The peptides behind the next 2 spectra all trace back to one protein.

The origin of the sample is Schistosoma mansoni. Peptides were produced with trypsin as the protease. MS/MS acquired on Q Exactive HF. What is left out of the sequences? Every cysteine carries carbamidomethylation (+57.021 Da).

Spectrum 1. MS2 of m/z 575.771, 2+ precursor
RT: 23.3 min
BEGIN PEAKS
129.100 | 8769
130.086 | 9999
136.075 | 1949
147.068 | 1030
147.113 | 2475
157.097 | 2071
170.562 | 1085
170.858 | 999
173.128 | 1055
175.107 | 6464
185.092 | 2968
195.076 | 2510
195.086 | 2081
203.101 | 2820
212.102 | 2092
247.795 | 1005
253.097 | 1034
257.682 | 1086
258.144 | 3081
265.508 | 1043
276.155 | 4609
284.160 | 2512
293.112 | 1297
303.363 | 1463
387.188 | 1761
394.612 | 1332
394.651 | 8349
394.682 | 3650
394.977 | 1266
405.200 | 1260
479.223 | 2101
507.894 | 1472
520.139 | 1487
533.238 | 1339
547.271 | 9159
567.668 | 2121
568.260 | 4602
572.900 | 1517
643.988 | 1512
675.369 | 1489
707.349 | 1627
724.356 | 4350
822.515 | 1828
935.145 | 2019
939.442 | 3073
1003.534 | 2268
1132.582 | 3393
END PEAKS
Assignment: NPNTGVYEEK (very high, 99%)
Annotated peaks: 129.100 -> y1-H2O, 130.086 -> y1-NH3, 136.075 -> Imm-Y, 147.113 -> y1, 195.076 -> b2-NH3, 212.102 -> b2, 258.144 -> y2-H2O, 276.155 -> y2, 387.188 -> y3-H2O, 405.200 -> y3, 568.260 -> y4, 724.356 -> y6, 939.442 -> y8
Further peaks fit a co-eluting peptide: TTVVGHETINKPTSDK, charge 3, m/z 576.30; its peaks: 203.101 -> b2, 547.271 -> y5, 675.369 -> y6, 1003.534 -> y9, 1132.582 -> y10

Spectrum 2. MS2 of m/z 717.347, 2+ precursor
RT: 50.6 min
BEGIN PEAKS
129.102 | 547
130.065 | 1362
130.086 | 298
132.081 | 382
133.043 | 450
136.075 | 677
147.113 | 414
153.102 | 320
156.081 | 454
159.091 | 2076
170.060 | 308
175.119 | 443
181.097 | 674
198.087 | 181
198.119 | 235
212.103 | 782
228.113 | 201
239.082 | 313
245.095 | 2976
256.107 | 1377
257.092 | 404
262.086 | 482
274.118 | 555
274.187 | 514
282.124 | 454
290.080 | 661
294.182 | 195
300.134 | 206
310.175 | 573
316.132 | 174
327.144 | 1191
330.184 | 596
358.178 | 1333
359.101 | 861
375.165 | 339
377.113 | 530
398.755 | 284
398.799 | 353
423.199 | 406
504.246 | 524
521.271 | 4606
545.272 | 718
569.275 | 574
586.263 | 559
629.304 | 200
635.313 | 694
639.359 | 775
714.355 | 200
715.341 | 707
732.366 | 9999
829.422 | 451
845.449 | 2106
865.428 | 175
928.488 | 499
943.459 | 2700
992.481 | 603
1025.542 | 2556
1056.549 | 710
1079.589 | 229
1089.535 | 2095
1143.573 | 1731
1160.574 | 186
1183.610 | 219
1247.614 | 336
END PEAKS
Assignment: WSAPM(ox)IPNPNYK (very high, 99%)
Annotated peaks: 129.102 -> y1-H2O, 130.086 -> y1-NH3, 136.075 -> Imm-Y, 147.113 -> y1, 159.091 -> Imm-W, 212.103 -> int. PN, 245.095 -> int. PM(ox), 256.107 -> b2-H2O, 274.118 -> b2, 310.175 -> y2, 316.132 -> int. APM(ox), 327.144 -> b3-H2O, 358.178 -> int. PM(ox)I, 375.165 -> int. PNY, 423.199 -> int. PNPN, 504.246 -> y4-NH3, 521.271 -> y4, 545.272 -> y9^2, 569.275 -> int. PM(ox)IPN, 586.263 -> int. PNPNY, 635.313 -> y5, 715.341 -> y6-NH3, 732.366 -> y6, 845.449 -> y7, 928.488 -> y8-CH4SO, 992.481 -> y8, 1025.542 -> y9-CH4SO, 1089.535 -> y9, 1160.574 -> y10, 1183.610 -> y11-CH4SO, 1247.614 -> y11

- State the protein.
  SmIrV1 protein (Q04702).

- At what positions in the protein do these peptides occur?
  NPNTGVYEEK (186-195), WSAPMIPNPNYK (361-372).

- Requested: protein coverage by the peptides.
  They account for 22 of the protein's 582 residues (4%).